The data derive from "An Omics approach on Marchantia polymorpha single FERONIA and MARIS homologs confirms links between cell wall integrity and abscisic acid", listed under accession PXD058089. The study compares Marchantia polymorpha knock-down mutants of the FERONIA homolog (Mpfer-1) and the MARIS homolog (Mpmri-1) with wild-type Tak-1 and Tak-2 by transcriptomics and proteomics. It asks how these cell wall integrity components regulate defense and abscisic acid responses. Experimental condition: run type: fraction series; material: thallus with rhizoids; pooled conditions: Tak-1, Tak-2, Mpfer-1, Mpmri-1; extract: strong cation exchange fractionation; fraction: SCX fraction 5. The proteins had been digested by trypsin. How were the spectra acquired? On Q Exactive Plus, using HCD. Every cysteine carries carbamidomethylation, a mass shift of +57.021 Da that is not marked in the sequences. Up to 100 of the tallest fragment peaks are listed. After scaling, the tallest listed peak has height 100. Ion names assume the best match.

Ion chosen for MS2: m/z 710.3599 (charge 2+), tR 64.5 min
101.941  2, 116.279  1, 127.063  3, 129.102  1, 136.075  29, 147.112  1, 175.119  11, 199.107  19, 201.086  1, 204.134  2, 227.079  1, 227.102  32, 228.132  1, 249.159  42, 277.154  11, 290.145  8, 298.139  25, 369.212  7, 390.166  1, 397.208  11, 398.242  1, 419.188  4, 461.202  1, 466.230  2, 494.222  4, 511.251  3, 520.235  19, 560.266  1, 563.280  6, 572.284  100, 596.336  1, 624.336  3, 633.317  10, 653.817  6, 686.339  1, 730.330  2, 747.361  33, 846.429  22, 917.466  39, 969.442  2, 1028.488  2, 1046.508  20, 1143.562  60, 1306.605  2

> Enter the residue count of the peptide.
12 amino acid residues.

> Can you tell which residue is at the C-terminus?
R (arginine).

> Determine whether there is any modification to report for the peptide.
The answer is no.

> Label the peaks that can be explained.
175.119 [y1 +R], 290.145 [y2 +D], 419.188 [y3 +E], 520.235 [y4 +T], 633.317 [y5 +I], 747.361 [y6 +N], 846.429 [y7 +V], 917.466 [y8 +A], 1046.508 [y9 +E], 1143.562 [y10 +P], 572.284 [y10 2+], 653.817 [y11 2+ +Y], 277.154 [b2 +IY], 730.330 [y6-NH3], 563.280 [y10-H2O 2+], 249.159 [a2], 199.107 [int. PE-CO], 201.086 [int. EA], 227.102 [int. PE], 228.132 [int. NI], 298.139 [int. PEA], 390.166 [int. YPE], 397.208 [int. PEAV], 398.242 [int. AVNI], 461.202 [int. YPEA], 511.251 [int. PEAVN], 624.336 [int. PEAVNI], 136.075 [imm Y]

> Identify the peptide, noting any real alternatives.
IYPEAVNITEDR
Estimated confidence: 0.99
Could also be: n/a